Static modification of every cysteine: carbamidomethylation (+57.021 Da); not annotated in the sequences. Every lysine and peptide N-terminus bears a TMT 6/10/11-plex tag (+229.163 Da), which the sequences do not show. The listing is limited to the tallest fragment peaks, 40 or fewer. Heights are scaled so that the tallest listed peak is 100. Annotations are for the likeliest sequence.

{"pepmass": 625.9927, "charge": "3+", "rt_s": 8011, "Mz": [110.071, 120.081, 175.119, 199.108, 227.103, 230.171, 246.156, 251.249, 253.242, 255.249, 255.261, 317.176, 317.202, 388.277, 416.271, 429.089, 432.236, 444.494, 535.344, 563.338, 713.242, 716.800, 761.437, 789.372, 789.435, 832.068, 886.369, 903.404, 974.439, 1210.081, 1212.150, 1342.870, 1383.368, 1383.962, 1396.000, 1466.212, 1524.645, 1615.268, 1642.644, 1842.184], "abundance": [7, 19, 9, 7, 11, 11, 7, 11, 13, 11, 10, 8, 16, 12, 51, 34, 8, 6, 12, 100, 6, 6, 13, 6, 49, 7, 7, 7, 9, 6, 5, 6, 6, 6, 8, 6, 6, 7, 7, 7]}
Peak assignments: 175.119: y1 +R; 246.156: y2 +A; 432.236: y3 +W; 789.372: y6 +NNE; 903.404: y7 +N; 974.439: y8 +A; 317.202: b1 +S; 416.271: b2 +V; 563.338: b3 +F; 789.435: b5 +PE; 886.369: y7-NH3; 388.277: a2; 535.344: a3; 761.437: a5; 199.108: int. PE-CO; 227.103: int. PE; 120.081: imm(F); 230.171: tag ion
ID: SVFPELANNNEWAR, probability 0.99
PTMs: only the fixed ones; Molecular formula: C81[13C]4H127N22[15N]O25; Calculated monoisotopic mass: 1874.9478 Da; Share of listed intensity explained: 65%; Backbone bonds with an ion: 10 of 13; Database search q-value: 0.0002

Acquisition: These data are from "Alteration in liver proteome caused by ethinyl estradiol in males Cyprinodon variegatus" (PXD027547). The specimen is from Cyprinodon variegatus. Digest: trypsin. Acquisition was done on LTQ Orbitrap Elite.